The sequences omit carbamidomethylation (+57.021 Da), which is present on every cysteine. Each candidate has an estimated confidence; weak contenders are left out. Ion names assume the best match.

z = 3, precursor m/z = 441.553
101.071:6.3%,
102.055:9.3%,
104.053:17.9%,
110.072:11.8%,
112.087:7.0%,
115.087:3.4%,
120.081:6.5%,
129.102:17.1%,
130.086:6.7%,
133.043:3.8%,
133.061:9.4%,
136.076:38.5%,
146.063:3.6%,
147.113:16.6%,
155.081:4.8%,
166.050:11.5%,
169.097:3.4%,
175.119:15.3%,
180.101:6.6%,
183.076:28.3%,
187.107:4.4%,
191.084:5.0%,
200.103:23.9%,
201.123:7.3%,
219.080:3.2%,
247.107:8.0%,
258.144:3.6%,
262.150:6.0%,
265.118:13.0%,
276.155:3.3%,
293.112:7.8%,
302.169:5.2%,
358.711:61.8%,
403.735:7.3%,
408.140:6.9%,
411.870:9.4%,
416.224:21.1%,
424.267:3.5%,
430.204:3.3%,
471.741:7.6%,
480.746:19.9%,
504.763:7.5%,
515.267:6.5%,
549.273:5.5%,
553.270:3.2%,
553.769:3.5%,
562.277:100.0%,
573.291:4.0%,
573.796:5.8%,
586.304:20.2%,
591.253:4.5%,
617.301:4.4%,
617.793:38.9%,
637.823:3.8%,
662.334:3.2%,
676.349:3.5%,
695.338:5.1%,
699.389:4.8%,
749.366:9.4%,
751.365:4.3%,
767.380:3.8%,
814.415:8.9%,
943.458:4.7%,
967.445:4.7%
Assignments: 562.277: y9++, 358.711: y6++, 617.793: y10-NH3++, 136.076: immonium Y, 183.076: b2-NH3, 200.103: b2, 416.224: y7++, 586.304: y5-NH3, 480.746: y8++, 175.119: y1, 265.118: internal YE-CO, 102.055: immonium E, 814.415: y7-NH3, 293.112: internal YE, 471.741: y8-H2O++, 112.087: immonium R-NH3, 408.140: internal YED, 515.267: y4-NH3, 101.071: immonium Q, 262.150: y2, 302.169: y5++, 699.389: y6-NH3, 943.458: y8-NH3, 617.301: y10-H2O++, 553.769: y9-NH3++, 553.270: y9-H2O++
ID: AQYEDIANRSR - secure, 99%
Molecular formula: C54H87N19O20
Explained intensity: 66%

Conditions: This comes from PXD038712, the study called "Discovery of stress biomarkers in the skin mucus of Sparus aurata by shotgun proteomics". Taxonomy: Sparus aurata. The sample: material: skin mucus; treatment: hypoxia. Proteolysis was carried out with trypsin. Acquisition instrument: Q Exactive.